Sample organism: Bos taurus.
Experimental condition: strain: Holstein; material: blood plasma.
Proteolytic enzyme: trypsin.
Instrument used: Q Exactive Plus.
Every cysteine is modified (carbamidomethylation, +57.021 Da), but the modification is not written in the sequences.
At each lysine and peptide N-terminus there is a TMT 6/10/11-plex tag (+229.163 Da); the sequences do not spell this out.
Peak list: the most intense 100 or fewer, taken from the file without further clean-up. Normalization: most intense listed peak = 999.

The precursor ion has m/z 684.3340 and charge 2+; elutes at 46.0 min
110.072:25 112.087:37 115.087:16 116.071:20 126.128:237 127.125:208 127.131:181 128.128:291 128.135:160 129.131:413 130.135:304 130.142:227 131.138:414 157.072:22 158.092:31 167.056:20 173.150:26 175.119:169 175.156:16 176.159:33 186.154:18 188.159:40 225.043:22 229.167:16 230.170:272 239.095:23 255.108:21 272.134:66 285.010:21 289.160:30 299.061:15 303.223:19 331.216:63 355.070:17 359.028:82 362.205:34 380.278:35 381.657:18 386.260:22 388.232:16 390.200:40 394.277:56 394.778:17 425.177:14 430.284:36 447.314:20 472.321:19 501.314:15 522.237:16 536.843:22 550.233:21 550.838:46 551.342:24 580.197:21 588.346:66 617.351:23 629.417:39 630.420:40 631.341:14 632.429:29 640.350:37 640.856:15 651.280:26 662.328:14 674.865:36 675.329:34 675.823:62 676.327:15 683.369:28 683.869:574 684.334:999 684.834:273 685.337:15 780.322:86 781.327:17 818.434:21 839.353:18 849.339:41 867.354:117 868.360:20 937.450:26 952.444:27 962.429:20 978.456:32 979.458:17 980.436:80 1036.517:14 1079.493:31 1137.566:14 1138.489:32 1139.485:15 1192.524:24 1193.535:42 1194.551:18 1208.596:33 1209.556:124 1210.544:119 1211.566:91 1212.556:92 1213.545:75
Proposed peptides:
1) CCTESLVNR (99%)
Precursor error: -0.1 ppm
Matched intensity: 68%
Bonds covered: 8 of 8
Observed mass: 1366.653 Da
Residues the ladder does not order: none
Peak annotations:
mz,ion
684.33,parent++
131.14,tag reporter
129.13,tag reporter
130.14,tag reporter
128.13,tag reporter
684.83,parent++ isotope
230.17,cleaved tag
126.13,tag reporter
130.14,tag reporter
127.13,tag reporter
127.13,tag reporter
175.12,y1
128.14,tag reporter
867.35,b5
780.32,b4
980.44,b6
272.13,y2-NH3
588.35,y5
675.82,parent-NH3++
1193.54,b8
849.34,b5-H2O
390.20,b1
112.09,imm R-NH3
675.33,parent-H2O++
362.21,a1
978.46,y8
158.09,y1-NH3
1079.49,b7
289.16,y2
952.44,a6
651.28,b3
550.23,b2
818.43,y7
962.43,b6-H2O
868.36,b5 isotope
839.35,a5
781.33,b4 isotope
979.46,y8 isotope
388.23,y3
522.24,a2
685.34,parent++ 2nd isotope
676.33,parent-NH3++ isotope
501.31,y4